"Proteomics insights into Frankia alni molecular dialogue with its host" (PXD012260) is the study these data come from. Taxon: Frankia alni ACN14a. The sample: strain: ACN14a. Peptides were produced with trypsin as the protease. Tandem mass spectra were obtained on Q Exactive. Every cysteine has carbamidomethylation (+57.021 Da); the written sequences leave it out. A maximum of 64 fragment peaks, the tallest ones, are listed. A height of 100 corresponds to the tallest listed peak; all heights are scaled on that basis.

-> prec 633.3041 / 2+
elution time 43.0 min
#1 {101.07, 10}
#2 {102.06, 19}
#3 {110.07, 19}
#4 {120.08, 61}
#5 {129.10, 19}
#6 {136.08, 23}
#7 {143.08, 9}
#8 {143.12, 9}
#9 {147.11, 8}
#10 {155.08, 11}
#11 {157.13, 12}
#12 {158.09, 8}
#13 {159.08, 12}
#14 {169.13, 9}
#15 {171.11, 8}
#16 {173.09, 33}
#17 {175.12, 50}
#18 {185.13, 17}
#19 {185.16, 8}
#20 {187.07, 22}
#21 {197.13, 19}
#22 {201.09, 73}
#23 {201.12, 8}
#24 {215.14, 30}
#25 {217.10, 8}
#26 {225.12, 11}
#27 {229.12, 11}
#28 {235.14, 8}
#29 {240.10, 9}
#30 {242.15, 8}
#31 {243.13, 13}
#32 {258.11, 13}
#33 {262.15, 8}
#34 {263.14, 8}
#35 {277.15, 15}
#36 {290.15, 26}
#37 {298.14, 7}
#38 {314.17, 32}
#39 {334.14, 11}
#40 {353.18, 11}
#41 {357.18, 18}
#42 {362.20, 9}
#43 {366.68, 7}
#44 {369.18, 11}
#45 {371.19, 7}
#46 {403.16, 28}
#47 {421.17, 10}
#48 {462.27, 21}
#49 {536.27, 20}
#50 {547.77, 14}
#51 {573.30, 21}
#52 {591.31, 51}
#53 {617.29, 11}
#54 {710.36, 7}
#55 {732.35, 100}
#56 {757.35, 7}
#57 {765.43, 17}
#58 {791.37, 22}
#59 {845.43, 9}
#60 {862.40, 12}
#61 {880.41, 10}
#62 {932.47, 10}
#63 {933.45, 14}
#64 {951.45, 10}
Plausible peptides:
1. DAFSLPGTDSQK | 99%
Mods: none
Chemical formula: C54H84N14O21
Monoisotopic mass: 1264.5935 Da
Backbone bonds with an ion: 6 of 11
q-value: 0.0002
Source protein: Integral membrane export protein (FRAAL1424, Q0RQU1)
Position in protein: 39-50
Observed mass: 1264.594 Da
Residues whose order the peaks leave open: D1-A2, P6-D9, S10-Q11
Peak annotations:
#1 {101.07, 10} = imm(Q)
#2 {102.06, 19} = ?
#3 {110.07, 19} = ?
#4 {120.08, 61} = imm(F)
#5 {129.10, 19} = y1-H2O+
#6 {136.08, 23} = ?
#7 {143.08, 9} = ?
#8 {143.12, 9} = ?
#9 {147.11, 8} = y1+
#10 {155.08, 11} = ?
#11 {157.13, 12} = ?
#12 {158.09, 8} = ?
#13 {159.08, 12} = a2+
#14 {169.13, 9} = ?
#15 {171.11, 8} = ?
#16 {173.09, 33} = ?
#17 {175.12, 50} = ?
#18 {185.13, 17} = ?
#19 {185.16, 8} = ?
#20 {187.07, 22} = b2+
#21 {197.13, 19} = ?
#22 {201.09, 73} = ?
#23 {201.12, 8} = ?
#24 {215.14, 30} = ?
#25 {217.10, 8} = ?
#26 {225.12, 11} = ?
#27 {229.12, 11} = ?
#28 {235.14, 8} = ?
#29 {240.10, 9} = ?
#30 {242.15, 8} = ?
#31 {243.13, 13} = ?
#32 {258.11, 13} = ?
#33 {262.15, 8} = ?
#34 {263.14, 8} = ?
#35 {277.15, 15} = ?
#36 {290.15, 26} = ?
#37 {298.14, 7} = ?
#38 {314.17, 32} = ?
#39 {334.14, 11} = b3+
#40 {353.18, 11} = ?
#41 {357.18, 18} = ?
#42 {362.20, 9} = y3+
#43 {366.68, 7} = y7++
#44 {369.18, 11} = ?
#45 {371.19, 7} = ?
#46 {403.16, 28} = b4-H2O+
#47 {421.17, 10} = b4+
#48 {462.27, 21} = ?
#49 {536.27, 20} = ?
#50 {547.77, 14} = ?
#51 {573.30, 21} = ?
#52 {591.31, 51} = ?
#53 {617.29, 11} = y6-H2O+
#54 {710.36, 7} = ?
#55 {732.35, 100} = y7+
#56 {757.35, 7} = ?
#57 {765.43, 17} = ?
#58 {791.37, 22} = ?
#59 {845.43, 9} = y8+
#60 {862.40, 12} = ?
#61 {880.41, 10} = ?
#62 {932.47, 10} = y9+
#63 {933.45, 14} = ?
#64 {951.45, 10} = ?